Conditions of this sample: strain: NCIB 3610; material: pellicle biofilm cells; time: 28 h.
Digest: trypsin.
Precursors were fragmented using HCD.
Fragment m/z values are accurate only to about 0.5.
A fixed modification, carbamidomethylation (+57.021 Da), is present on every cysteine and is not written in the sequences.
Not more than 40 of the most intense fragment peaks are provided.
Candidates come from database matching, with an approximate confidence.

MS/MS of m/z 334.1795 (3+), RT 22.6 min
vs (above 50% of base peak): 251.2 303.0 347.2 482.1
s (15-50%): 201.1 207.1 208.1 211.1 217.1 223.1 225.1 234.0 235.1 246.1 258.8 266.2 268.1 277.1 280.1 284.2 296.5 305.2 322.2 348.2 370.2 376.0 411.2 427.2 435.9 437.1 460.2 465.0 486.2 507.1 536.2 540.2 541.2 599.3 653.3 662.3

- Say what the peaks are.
  246.1	y2 +VK
347.2	y3 +T
460.2	y4 +L
266.2	y5++ +A
662.3	y6 +M

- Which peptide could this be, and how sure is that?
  {"NSHMALTVK": 0.98}